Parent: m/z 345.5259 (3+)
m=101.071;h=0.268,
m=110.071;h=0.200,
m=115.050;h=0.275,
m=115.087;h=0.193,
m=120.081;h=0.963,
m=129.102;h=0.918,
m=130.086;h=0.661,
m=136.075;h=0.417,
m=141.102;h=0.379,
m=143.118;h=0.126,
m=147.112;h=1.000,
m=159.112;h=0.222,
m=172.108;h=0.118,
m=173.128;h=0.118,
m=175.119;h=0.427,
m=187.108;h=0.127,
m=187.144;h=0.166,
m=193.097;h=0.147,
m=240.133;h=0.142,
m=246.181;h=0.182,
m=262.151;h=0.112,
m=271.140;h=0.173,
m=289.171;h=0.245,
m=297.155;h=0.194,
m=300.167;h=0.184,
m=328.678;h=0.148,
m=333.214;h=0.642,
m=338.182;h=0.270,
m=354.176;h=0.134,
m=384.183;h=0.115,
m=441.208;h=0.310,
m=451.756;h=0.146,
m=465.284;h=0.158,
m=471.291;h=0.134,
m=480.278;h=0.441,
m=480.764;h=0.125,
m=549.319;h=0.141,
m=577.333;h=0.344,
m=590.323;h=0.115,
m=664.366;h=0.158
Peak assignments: 147.112 y1, 120.081 imm. F, 129.102 y1-H2O, 130.086 y1-NH3, 333.214 y3, 480.278 y4, 577.333 y5, 441.208 b3-NH3, 101.071 a1, 289.171 y5 2+, 159.112 internal SV-CO, 246.181 y2, 664.366 y6, 354.176 b2-NH3, 187.108 internal SV
Possible peptides: {"QK(gg)SPFSVK": "very strong"}
Mods: a diglycine remnant of ubiquitin on K2
Formula: C46H75N13O14
Precursor mass error: +0.2 ppm
Cleavages seen: 6 of 7
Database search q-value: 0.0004
Measured neutral mass: 1033.556 Da
Residues the ladder does not order: Q1-K2

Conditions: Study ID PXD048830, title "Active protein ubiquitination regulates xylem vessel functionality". Source species: Arabidopsis thaliana. Sample details: material: seedling; treatment: dexamethasone (DEX); dose: 10 uM; time: 6 h; medium: Murashige and Skoog medium; extract: ubiquitin remnant (K-ε-GG) peptide immunoprecipitation. Digestion: trypsin. Measured on Q Exactive Plus (HCD).